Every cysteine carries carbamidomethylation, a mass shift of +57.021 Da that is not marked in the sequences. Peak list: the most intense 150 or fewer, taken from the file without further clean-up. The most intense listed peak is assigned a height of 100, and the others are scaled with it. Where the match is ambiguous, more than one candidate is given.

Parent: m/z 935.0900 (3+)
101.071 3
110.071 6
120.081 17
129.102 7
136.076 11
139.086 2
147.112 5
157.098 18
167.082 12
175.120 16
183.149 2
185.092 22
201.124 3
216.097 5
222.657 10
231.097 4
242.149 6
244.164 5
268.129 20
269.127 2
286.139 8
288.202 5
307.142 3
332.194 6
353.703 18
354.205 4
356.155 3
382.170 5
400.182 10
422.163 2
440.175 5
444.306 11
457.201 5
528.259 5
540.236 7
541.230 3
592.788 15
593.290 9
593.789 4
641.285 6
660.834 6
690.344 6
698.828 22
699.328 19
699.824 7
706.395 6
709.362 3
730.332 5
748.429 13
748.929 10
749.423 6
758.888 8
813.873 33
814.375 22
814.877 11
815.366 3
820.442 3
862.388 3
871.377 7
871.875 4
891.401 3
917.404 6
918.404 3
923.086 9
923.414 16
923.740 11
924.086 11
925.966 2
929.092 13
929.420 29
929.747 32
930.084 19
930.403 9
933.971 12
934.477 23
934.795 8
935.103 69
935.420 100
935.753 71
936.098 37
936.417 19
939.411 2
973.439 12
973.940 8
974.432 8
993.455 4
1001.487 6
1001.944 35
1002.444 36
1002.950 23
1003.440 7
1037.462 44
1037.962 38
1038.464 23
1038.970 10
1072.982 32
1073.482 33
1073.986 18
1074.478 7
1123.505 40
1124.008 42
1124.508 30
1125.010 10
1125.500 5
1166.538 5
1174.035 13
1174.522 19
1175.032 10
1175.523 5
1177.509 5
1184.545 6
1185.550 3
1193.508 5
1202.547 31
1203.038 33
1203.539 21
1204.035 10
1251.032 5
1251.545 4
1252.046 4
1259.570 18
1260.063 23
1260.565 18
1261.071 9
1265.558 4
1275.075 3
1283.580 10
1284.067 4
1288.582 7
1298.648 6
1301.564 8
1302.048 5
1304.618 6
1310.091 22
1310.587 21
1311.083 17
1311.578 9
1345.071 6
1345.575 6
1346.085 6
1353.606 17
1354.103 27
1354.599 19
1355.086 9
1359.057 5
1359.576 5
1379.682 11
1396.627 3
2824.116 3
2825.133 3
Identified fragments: y18^2 1037.462, y20^2 13C 1124.008, y20^2 1123.505, y18^2 13C 1037.962, y17^2 13C 1002.444, y17^2 1001.944, y19^2 13C 1073.482, y13^2 813.873, y22^2 13C 1203.038, y19^2 1072.982, parent-NH3^3 13C 929.747, y22^2 1202.547, y20^2 13C2 1124.508, parent-NH3^3 929.420, y25^2 13C 1354.103, y18^2 13C2 1038.464, y17^2 13C2 1002.950, y23^2 13C 1260.063, b2 185.092, y13^2 13C 814.375, y11^2 698.828, y24^2 1310.091, y22^2 13C2 1203.539, y24^2 13C 1310.587, b3-H2O 268.129, parent-NH3^3 13C2 930.084, y25^2 13C2 1354.599, y11^2 13C 699.328, y19^2 13C2 1073.986, y23^2 13C2 1260.565, a2 157.098, y23^2 1259.570, y5^2 353.703, y24^2 13C2 1311.083, imm(F) 120.081, y25^2 1353.606, y1 175.120, y9^2 592.788, parent-H2O^3 929.092, y21^2 1174.035, y16^2 973.439, b2-H2O 167.082, y13^2 13C2 814.877, y3 444.306, y18^2 13C3 1038.970, b4 400.182, y20^2 13C3 1125.010, y22^2 13C3 1204.035, y3^2 222.657, y23^2 13C3 1261.071, y24^2 13C3 1311.578, y9^2 13C 593.290, y16^2 13C 973.940, b3 286.139, y24-NH3^2 1301.564, y14^2 871.377, b6-H2O 540.236, y11^2 13C2 699.824, y19^2 13C3 1074.478, y25-NH3^2 13C 1345.575, y25-NH3^2 1345.071, y5 706.395, b7-H2O 641.285, y25-NH3^2 13C2 1346.085, b8 730.332, y9-H2O 1166.538, y23-NH3^2 1251.032, internal-TN 216.097, b5 457.201, b13 1177.509, y2 288.202, b5-NH3 440.175, y8^2 528.259, b4-H2O 382.170, y9^2 13C2 593.789, internal-TE 231.097, y5^2 13C 354.205, y14^2 13C 871.875, y11 1396.627, y14-H2O^2 862.388, b6-NH3 541.230
Top candidate: PSTNGTTAAGGFDTEPDEFSDFDRLR
Conf.: near certain, 99%
Alternative assignments: -
Formula: C119H175N33O46
Precursor error: +4.0 ppm
Explained intensity: 64%
Bonds covered: 19 of 25
Taxon: Homo sapiens
Measured neutral mass: 2802.248 Da
Order not shown by the fragments: G11-F12, T14-E15, P16-D17, F19-D21, F22-D23

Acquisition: Sample species: Homo sapiens. HLA class I complexes immunoaffinity purified from cells, peptides eluted; some samples SILAC labelled or SCX fractionated; LC-MS/MS on Q Exactive. The sample: material: cells; extract: HLA class I bound peptides (immunoprecipitation); fraction: SCX fraction 2. Fragmented using HCD.